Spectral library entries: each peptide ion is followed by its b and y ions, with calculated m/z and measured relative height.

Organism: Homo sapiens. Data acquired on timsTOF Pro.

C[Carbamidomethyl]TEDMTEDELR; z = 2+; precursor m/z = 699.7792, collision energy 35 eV
288.203 [27] <y2>
506.155 [100] <b4>
532.273 [62] <y4>
637.196 [69] <b5>
661.315 [64] <y5>
762.363 [77] <y6>
893.403 [42] <y7>
1008.430 [57] <y8>
1137.473 [70] <y9>
1238.521 [54] <y10>

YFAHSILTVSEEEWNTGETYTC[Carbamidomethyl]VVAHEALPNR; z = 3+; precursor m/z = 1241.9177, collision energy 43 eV
606.267 [73] <b5>
633.325 [98] <y11^2>
699.378 [78] <y6>
719.351 [72] <b6>
836.437 [60] <y7>
1346.601 [100] <y23^2>
1446.659 [35] <y25^2>
1559.743 [39] <y27^2>

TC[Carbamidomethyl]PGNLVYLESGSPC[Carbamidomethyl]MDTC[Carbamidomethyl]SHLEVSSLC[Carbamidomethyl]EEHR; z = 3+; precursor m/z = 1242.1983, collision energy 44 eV
441.220 [100] <y3>
742.355 [28] <b7>
1017.442 [63] <y8>
1147.545 [38] <b10>
1217.498 [63] <y20^2>
1246.009 [69] <y21^2>
1289.525 [85] <y22^2>
1354.046 [65] <y23^2>

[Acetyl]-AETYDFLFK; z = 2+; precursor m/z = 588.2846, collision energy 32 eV
407.265 [55] <y3>
554.334 [39] <y4>
669.361 [52] <y5>
832.424 [100] <y6>
933.472 [18] <y7>

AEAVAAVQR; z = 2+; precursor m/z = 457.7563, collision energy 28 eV
201.087 [53] <b2>
272.124 [65] <b3>
402.246 [52] <y3>
473.283 [100] <y4>
544.320 [63] <y5>
643.389 [53] <y6>
714.426 [19] <y7>

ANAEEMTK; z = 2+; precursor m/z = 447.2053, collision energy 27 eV
379.201 [58] <y3>
508.244 [85] <y4>
637.286 [100] <y5>
708.323 [67] <y6>
822.366 [62] <y7>

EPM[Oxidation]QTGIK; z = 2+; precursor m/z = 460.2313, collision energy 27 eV
317.218 [88] <y3>
418.266 [100] <y4>
546.325 [91] <y5>
693.360 [86] <y6>
790.413 [47] <y7>